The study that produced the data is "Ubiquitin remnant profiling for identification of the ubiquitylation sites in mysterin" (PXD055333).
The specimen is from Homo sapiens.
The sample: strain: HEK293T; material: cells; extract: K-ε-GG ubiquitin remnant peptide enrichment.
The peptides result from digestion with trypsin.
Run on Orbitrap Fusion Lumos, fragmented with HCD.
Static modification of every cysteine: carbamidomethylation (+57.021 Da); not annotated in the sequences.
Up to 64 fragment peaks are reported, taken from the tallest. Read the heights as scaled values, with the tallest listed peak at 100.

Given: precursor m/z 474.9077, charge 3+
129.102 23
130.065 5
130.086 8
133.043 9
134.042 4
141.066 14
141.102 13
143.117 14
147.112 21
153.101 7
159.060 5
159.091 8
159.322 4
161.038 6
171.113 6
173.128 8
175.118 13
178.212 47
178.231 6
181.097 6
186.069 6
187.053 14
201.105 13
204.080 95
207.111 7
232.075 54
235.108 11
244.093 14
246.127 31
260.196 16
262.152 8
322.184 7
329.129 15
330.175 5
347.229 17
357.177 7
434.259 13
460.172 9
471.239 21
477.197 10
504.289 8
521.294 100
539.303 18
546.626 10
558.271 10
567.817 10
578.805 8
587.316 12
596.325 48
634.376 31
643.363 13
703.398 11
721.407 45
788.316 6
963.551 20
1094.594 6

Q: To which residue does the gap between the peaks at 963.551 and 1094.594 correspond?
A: The separation is 131.043, consistent with methionine (M) at residue mass 131.040.

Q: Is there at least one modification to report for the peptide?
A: Yes, report a diglycine remnant of ubiquitin on K5.

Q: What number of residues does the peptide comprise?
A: A total of 12 residues.

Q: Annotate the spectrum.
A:
147.112,y1
260.196,y2
347.229,y3
434.259,y4
521.294,y5
634.376,y6
721.407,y7
963.551,y8
1094.594,y9
596.325,y10^2
232.075,b2
329.129,b3
460.172,b4
129.102,y1-H2O
130.086,y1-NH3
703.398,y7-H2O
587.316,y10-H2O^2
133.043,a1
204.080,a2
330.175,int K[GG]S
471.239,int PMK[GG]
558.271,int PMK[GG]S

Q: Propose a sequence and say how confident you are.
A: CAPMK[GG]SISSSLK (secure)

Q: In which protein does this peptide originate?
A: Transmembrane protein 184B (TMEM184B, Q9Y519), residues 330 to 341.

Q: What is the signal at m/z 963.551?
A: The m/z 963.551 peak is y8, meaning the last 8 residues (KSISSSLK), charge 1+.